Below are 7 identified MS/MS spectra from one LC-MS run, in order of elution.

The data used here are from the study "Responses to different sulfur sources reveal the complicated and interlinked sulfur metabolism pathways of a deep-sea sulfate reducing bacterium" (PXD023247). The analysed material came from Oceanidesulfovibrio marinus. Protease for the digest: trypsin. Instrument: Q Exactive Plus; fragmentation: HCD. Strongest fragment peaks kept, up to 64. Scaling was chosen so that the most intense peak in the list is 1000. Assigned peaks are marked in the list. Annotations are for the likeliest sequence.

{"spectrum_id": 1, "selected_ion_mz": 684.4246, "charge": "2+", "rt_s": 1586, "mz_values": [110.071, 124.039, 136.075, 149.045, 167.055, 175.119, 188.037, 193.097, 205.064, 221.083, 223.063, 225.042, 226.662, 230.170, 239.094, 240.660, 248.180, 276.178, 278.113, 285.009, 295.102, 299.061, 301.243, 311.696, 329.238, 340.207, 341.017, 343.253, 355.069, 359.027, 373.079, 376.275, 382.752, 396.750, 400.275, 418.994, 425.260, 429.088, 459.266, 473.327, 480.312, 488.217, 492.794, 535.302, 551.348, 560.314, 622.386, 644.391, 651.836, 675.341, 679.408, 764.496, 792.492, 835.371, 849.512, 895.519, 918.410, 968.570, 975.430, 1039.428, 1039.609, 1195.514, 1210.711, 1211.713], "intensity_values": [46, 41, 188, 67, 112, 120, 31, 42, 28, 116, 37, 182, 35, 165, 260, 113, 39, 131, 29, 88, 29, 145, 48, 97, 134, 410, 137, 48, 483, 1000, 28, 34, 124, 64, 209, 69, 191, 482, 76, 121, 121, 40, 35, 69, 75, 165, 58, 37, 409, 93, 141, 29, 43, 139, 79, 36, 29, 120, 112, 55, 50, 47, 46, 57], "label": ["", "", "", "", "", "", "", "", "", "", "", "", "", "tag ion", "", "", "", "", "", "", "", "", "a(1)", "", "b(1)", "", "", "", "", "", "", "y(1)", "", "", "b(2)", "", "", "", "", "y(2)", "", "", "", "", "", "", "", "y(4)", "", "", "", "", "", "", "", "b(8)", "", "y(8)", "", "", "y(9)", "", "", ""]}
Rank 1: (tmt)-VAPGGIGNPK(tmt)
Confidence in the match: highly likely, 90%
Likely interfering peptide: (tmt)-LHAAGLGYGM(ox)C(cam)DTGGGLR (3+, m/z 684.34): y(1) = 175.119; y(5) = 459.266; b(2) = 480.312; b(3) = 551.348; y(6) = 560.314; b(4) = 622.386; y(7) = 675.341; b(5) = 679.408; b(6) = 792.492; y(8) = 835.371; b(7) = 849.512; y(10) = 1039.428

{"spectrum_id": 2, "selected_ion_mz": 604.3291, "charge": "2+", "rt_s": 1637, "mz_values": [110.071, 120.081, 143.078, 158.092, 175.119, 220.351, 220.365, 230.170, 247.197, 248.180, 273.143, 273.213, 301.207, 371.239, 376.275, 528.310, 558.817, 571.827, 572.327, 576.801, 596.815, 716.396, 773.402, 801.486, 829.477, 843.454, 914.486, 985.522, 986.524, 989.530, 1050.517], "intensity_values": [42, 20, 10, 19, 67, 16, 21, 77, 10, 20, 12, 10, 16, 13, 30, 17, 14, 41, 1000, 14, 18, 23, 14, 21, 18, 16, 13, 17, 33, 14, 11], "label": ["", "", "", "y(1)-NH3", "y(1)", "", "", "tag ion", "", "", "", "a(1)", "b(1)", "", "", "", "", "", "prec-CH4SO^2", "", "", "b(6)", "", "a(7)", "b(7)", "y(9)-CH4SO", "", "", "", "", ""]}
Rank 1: (tmt)-AGGMGLIM(ox)GR
Confidence in the match: highly likely, 90%

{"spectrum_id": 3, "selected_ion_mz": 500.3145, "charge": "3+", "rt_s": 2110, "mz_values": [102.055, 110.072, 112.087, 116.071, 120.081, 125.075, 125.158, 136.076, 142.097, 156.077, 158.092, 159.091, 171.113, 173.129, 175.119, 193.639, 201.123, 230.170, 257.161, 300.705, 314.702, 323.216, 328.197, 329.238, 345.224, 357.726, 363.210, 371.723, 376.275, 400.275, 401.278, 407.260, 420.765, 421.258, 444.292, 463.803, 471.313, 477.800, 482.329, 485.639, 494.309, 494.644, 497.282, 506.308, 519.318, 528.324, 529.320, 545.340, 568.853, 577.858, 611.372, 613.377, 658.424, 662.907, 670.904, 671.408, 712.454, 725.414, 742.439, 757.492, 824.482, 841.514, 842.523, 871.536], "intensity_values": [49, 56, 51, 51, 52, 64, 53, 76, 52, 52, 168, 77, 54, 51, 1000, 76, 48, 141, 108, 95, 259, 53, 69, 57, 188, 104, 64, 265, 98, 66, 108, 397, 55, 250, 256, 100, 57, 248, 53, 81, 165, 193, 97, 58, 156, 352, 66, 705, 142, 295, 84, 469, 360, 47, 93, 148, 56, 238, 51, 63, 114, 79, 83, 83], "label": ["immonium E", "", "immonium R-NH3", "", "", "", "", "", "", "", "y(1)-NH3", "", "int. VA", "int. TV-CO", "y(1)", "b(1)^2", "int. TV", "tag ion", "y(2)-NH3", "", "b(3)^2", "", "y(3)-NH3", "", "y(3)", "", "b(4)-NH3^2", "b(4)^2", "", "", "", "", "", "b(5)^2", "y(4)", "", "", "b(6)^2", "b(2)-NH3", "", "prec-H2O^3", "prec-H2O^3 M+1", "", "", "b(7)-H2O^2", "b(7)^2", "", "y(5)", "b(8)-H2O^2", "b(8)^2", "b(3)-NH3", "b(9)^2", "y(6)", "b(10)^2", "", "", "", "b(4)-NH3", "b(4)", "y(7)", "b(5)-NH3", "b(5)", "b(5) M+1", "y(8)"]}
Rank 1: (tmt)-RLENVLTVAVR
Confidence in the match: almost certain, 99%

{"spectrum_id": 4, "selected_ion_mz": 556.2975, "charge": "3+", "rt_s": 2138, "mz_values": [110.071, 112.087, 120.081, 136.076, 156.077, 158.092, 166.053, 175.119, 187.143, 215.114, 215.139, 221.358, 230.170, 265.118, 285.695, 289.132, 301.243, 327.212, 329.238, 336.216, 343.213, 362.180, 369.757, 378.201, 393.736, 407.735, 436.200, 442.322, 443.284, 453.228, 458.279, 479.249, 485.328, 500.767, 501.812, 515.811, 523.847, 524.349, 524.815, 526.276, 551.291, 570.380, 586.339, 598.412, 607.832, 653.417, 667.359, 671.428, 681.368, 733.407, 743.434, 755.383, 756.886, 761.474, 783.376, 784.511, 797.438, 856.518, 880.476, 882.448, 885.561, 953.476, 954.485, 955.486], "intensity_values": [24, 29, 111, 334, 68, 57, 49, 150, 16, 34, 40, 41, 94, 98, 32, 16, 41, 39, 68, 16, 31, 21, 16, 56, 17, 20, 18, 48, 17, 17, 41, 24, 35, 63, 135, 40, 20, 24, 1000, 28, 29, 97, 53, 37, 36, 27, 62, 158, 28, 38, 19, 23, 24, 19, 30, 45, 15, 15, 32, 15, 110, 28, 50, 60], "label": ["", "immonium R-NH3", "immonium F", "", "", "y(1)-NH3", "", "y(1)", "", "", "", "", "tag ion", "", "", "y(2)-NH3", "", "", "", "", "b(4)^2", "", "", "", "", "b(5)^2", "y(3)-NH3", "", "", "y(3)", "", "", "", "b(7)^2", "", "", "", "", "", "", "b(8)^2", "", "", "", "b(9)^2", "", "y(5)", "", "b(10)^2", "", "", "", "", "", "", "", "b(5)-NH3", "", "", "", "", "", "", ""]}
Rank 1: (tmt)-ALRDEADTLFMR
Confidence in the match: almost certain, 99%
Likely interfering peptide: (tmt)-VQEFFGR (2+, m/z 556.31): y(4) = 526.276; b(3) = 586.339; b(4) = 733.407; y(6) = 783.376; b(5) = 880.476

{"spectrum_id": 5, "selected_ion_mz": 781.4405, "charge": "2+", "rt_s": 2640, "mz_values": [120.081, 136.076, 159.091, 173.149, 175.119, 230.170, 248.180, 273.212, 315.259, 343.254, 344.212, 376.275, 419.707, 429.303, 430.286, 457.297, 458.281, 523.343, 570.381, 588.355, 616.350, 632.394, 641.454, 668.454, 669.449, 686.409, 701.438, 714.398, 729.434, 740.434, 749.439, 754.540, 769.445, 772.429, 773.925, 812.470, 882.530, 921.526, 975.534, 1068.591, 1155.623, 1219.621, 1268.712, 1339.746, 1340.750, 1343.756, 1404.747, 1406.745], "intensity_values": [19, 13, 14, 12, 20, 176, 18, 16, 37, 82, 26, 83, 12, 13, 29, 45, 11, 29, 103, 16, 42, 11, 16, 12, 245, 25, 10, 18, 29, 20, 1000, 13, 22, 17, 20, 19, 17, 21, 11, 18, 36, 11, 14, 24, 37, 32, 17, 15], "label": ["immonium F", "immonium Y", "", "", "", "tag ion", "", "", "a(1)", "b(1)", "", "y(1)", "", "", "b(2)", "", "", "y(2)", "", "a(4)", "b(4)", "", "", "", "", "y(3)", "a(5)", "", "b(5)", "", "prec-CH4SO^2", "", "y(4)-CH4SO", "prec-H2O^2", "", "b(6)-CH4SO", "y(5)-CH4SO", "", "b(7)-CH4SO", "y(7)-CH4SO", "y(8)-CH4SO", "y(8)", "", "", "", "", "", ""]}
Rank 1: (tmt)-LSGELM(ox)YFK(tmt)
Confidence in the match: almost certain, 99%

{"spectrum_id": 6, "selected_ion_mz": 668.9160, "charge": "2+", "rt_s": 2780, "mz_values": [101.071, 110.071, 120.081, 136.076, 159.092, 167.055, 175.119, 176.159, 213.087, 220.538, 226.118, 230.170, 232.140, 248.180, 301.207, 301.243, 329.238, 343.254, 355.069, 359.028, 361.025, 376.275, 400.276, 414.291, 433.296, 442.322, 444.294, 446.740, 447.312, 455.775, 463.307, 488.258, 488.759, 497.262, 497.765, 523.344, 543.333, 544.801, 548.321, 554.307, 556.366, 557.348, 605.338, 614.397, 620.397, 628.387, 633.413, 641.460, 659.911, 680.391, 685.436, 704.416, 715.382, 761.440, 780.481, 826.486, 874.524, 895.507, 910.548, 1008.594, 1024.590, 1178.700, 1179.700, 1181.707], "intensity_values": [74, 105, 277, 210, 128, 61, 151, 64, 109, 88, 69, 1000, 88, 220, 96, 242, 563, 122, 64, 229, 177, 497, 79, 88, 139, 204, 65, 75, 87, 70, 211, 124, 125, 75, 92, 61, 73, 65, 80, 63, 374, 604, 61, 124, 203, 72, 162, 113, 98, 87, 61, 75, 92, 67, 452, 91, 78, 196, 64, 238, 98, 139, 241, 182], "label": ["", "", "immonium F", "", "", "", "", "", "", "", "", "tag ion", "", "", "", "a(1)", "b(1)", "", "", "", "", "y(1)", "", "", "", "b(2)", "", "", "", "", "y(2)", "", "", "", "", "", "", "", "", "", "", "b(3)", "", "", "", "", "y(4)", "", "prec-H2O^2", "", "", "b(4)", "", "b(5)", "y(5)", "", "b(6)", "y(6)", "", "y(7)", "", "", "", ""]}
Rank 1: (tmt)-VIDFGLSK(tmt)
Confidence in the match: almost certain, 99%

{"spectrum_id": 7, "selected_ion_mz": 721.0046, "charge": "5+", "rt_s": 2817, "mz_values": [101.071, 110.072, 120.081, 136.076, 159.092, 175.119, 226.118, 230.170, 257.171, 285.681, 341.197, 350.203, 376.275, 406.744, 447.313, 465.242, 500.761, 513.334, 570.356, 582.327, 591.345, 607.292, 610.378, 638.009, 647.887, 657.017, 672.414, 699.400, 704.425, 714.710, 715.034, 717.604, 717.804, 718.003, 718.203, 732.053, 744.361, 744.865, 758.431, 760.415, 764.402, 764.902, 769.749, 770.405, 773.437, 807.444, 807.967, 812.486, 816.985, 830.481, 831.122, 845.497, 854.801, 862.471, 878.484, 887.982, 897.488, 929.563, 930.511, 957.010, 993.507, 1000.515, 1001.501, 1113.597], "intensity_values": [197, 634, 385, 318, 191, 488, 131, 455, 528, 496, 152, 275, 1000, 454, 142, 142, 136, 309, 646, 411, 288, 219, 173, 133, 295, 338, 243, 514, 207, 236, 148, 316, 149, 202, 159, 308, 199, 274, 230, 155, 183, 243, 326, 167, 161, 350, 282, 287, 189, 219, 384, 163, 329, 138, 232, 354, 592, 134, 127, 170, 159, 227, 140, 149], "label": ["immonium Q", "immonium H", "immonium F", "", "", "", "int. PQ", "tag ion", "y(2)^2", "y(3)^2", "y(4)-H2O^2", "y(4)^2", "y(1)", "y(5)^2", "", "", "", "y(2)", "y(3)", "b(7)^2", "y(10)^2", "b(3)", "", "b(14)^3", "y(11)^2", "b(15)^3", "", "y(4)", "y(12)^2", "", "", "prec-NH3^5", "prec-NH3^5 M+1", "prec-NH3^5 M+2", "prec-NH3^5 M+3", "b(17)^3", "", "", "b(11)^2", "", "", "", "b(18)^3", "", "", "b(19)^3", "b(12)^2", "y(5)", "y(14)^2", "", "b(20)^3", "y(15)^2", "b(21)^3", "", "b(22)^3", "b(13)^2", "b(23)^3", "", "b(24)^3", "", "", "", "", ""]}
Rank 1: (tmt)-DFDAAGK(tmt)PIAAVC(cam)HGPQILAAAGVLEGHK(tmt)
Confidence in the match: almost certain, 99%